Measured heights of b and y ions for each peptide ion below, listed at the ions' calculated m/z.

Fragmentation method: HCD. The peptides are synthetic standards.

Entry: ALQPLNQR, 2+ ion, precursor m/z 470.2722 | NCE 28
- 175.119   2 y1
- 185.128   18 b2
- 303.178   3 y2
- 313.187   10 b3
- 314.182   8 y5 2+
- 378.212   2 y6 2+
- 417.220   6 y3
- 530.305   3 y4
- 627.357   100 y5
- 755.416   11 y6

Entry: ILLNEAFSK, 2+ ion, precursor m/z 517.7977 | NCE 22
- 147.113   1 y1
- 227.175   61 b2
- 234.145   4 y2
- 340.259   6 b3
- 381.213   3 y3
- 404.714   8 y7 2+
- 452.250   4 y4
- 454.302   1 b4
- 461.256   6 y8 2+
- 581.293   5 y5
- 695.336   25 y6
- 808.420   100 y7
- 921.504   16 y8

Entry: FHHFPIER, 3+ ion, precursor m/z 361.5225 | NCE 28
- 175.119   46 y1
- 211.600   5 b3 2+
- 257.653   43 y4 2+
- 285.135   66 b2
- 304.162   44 y2
- 331.187   1 y5 2+
- 333.661   2 b5 2+
- 399.716   9 y6 2+
- 417.246   60 y3
- 422.194   78 b3
- 468.246   6 y7 2+
- 514.298   100 y4
- 569.262   7 b4
- 661.367   27 y5
- 798.426   9 y6

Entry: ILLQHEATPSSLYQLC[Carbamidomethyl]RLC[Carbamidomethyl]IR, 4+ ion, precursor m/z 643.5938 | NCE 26
- 175.119   2 y1
- 227.175   25 b2
- 367.713   2 b6 2+
- 403.232   5 b7 2+
- 427.890   1 y9 3+
- 439.228   2 y6 2+
- 453.756   6 b8 2+
- 495.770   4 y7 2+
- 555.957   72 y13 3+
- 559.800   7 y8 2+
- 589.640   4 y14 3+
- 605.377   2 b5
- 641.331   30 y9 2+
- 697.873   12 y10 2+
- 702.019   24 y17 3+
- 734.420   4 b6
- 741.389   31 y11 2+
- 744.705   2 y18 3+
- 782.400   49 y19 3+
- 784.905   38 y12 2+
- 805.457   12 b7
- 820.095   33 y20 3+
- 833.432   100 y13 2+
- 883.956   7 y14 2+
- 906.504   28 b8
- 919.474   12 y15 2+
- 983.995   9 y16 2+
- 1052.525   8 y17 2+
- 1177.621   1 b11

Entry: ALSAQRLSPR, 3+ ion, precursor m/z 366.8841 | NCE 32
- 175.119   6 y1
- 185.128   5 b2
- 272.172   4 y2
- 359.204   5 y3
- 378.727   3 y6 2+
- 414.240   7 b8 2+
- 457.762   100 y8 2+
- 472.288   8 y4
- 514.304   11 y9 2+